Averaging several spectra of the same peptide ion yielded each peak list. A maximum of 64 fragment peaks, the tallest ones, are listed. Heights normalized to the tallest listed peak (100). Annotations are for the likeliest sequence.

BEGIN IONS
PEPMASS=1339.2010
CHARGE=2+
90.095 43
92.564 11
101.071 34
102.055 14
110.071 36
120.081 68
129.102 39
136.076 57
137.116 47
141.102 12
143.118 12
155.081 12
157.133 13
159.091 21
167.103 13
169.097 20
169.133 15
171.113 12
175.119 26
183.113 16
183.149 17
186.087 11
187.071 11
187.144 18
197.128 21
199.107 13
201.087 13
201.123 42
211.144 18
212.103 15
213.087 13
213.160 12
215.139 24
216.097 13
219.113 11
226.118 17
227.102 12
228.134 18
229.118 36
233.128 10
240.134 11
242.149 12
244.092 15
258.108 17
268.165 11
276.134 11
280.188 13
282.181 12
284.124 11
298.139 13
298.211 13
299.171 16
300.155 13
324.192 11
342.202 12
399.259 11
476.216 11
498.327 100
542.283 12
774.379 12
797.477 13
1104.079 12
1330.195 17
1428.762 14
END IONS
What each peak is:
m/z 298.211: y2
m/z 399.259: y3
m/z 498.327: y4
m/z 797.477: y7
m/z 1428.762: y12
m/z 1104.079: y19++
m/z 229.118: b2
m/z 342.202: b3
m/z 542.283: b5
m/z 324.192: b3-H2O
m/z 102.055: a1
m/z 201.123: a2
m/z 1330.195: prec-H2O++
m/z 299.171: int. LAN
m/z 300.155: int. IAD
m/z 136.076: Imm-Y
Call: EVLEALANER(+10)NPLYEEIADVTIR(+10)
ID confidence: 90%
Modified residues: a heavy SILAC label on R10 and a heavy SILAC label on R23
Molecular formula: C104[13C]12H189N23[15N]8O40
Calculated mass: 2676.3873 Da
Intensity explained: 31%
Protein match: Shikimate kinase 1 (aroK, P0A6D7)
Species: Escherichia coli

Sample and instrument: The sample was obtained from Escherichia coli. Fragment ions were generated by HCD.